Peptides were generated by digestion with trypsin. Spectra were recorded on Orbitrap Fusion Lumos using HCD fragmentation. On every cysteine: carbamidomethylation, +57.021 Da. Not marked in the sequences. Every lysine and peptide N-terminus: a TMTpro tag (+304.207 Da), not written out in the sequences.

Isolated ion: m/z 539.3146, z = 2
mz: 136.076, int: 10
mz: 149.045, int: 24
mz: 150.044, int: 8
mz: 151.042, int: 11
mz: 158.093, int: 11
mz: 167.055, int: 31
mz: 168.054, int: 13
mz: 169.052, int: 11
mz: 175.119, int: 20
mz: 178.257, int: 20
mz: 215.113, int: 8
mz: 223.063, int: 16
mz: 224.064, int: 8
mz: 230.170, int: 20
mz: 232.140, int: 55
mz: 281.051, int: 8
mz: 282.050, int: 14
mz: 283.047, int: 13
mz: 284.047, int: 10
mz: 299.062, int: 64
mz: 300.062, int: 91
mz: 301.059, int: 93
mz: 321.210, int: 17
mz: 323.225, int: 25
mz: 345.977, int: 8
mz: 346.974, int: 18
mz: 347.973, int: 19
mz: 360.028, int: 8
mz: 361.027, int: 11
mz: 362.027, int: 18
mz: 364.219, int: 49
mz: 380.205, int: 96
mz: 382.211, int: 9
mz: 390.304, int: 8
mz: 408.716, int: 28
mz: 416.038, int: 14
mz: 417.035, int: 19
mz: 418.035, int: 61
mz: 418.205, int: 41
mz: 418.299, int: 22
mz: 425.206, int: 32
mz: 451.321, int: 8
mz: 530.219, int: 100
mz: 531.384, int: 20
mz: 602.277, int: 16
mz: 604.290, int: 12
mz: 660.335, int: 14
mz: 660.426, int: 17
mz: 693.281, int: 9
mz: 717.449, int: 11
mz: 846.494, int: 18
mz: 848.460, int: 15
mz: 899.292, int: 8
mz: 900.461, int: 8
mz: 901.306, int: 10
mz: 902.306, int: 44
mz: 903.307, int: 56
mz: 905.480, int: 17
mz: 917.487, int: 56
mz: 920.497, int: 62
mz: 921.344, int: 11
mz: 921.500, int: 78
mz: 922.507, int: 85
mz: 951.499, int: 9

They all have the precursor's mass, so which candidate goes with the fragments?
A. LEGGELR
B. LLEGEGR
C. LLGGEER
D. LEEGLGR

B
The counts of b and y ions that match are 3 for A, 9 for B, 4 for C and 5 for D.

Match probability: 0.98
What each peak is: 158.09 is y1-NH3, 175.12 is y1, 215.11 is y2-NH3, 232.14 is y2, 390.30 is a1, 418.21 is y4, 418.30 is b1, 530.22 is y5-NH3, 531.38 is b2, 660.34 is y6, 660.43 is b3, 717.45 is b4, 846.49 is b5